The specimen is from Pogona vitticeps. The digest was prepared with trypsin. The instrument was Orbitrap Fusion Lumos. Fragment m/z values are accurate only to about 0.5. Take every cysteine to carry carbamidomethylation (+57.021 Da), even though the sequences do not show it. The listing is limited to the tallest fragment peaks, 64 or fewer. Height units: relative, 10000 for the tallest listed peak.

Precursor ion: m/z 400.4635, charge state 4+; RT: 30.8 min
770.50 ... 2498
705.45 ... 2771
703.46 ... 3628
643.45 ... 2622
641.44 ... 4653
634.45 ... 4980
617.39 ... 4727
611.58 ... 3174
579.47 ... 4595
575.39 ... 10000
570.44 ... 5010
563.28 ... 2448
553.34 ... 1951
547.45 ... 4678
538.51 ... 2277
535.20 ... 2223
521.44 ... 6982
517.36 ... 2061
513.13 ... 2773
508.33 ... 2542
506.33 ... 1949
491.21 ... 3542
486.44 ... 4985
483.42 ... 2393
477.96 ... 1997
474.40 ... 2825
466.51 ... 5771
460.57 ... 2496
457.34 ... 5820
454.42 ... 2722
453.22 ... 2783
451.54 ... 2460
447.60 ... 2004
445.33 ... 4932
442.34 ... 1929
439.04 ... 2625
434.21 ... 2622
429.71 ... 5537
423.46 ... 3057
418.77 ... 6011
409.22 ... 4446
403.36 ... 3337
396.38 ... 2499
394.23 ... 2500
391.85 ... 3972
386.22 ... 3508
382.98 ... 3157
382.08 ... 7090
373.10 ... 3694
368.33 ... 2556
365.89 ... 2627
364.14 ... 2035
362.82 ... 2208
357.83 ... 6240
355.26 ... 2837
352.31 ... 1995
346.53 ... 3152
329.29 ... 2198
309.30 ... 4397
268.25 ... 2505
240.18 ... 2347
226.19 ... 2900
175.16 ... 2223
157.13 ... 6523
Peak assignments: 575.39: b11++ | 521.44: y4 | 157.13: a2 | 486.44: y8++ | 634.45: y5 | 579.47: y10++ | 474.40: b9-H2O++ | 513.13: b5 | 705.45: y6 | 643.45: y11++ | 483.42: b9++ | 447.60: b8++ | 442.34: b4
Possible sequences:
1) ALEKADHEALAM[Oxidation]RK, firm
Modifications: oxidation on M12 | Molecular formula: C67H115N21O22S | Theoretical neutral mass: 1597.8246 Da | Intensity explained: 25% | Cleavages seen: 8 of 13 | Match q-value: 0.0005 | Protein: Endoplasmic reticulum transmembrane protein (BCAP31, A0A6J0TJQ0) | Taxon: Pogona vitticeps | Measured neutral mass: 1597.825 Da | Stretches of unproven order: A1-E3, H7-E8, M12-K14